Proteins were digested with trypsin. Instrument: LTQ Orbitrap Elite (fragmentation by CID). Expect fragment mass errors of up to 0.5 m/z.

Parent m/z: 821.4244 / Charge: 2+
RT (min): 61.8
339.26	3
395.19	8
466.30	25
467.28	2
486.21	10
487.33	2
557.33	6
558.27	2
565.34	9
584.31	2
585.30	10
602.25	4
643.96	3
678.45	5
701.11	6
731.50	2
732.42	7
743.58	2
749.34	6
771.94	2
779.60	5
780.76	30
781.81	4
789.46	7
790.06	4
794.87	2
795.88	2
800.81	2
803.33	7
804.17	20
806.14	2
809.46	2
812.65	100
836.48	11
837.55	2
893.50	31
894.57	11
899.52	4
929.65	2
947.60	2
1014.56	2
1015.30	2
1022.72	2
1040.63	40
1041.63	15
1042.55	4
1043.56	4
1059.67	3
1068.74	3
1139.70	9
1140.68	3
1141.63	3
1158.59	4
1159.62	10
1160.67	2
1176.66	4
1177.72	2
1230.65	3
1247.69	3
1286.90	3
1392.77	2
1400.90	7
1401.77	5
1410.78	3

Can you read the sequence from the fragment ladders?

Precursor m/z 821.4244, charge 2+, neutral mass 1640.834 Da.

Starting from water plus a proton (19.018), the y series reads from the C-terminus:
y 395.19: +376.17 = residues not identified by this step
y 466.30: +71.11 = A
y 565.34: +99.04 = V
y 678.45: +113.11 = L/I
y 779.60: +101.15 = T
y 836.48: +56.88 = G
y 893.50: +57.02 = G
y 1040.63: +147.13 = F
y 1139.70: +99.07 = V
y 1400.90: +261.20 = possibly F + N, or M(+15.99) + N (order not shown)
How far from the last y ion to MH+? 240.94 = possibly K/Q + L/I (order not shown)

Stepping through the b ions from the N-terminus, beginning from a proton (1.007):
b 602.25: +601.24 = residues not identified by this step
b 749.34: +147.09 = F
b 1176.66: +427.32 = residues not identified by this step
b 1247.69: +71.03 = A
b 1410.78: +163.09 = Y
From the last b ion to the whole peptide (MH+, less water): 213.05 = possibly G + R, or N + V (order not shown)

These steps get as far as [gap 240.94][gap 261.20]VFGGTLVAY[gap 213.05], leaving the gaps open. Leu and Ile weigh the same, so both are written L.

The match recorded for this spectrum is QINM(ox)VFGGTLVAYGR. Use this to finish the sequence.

QI accounts for the 240.94 gap (calc. 241.143).
NM(ox) accounts for the 261.20 gap (calc. 261.078).
GR accounts for the 213.05 gap (calc. 213.123).
Calculated mass 1640.834 Da; observed 1640.834 Da.

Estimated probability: 0.99
Annotated peaks: {"812.65": "precursor-H2O 2+", "1040.63": "y10", "893.50": "y9", "466.30": "y4", "1041.63": "y10 isotope", "894.57": "y9 isotope", "836.48": "y8", "585.30": "b5-NH3", "1159.62": "b11-NH3", "486.21": "b4-NH3", "1139.70": "y11", "565.34": "y5", "395.19": "y3", "789.46": "b7-NH3", "1400.90": "y13", "732.42": "b6-NH3", "749.34": "b6", "678.45": "y6", "779.60": "y7", "1401.77": "y13 isotope", "602.25": "b5", "1158.59": "b11-H2O", "1176.66": "b11", "1247.69": "b12", "1140.68": "y11 isotope", "1410.78": "b13", "1059.67": "b10-H2O", "1230.65": "b12-NH3", "643.96": "y12 2+", "339.26": "b3-NH3", "584.31": "b5-H2O", "731.50": "b6-H2O", "467.28": "y4 isotope", "837.55": "y8 isotope", "1392.77": "b13-H2O", "487.33": "b4-NH3 isotope", "1177.72": "b11 isotope", "1160.67": "b11-NH3 isotope", "1022.72": "y10-H2O"}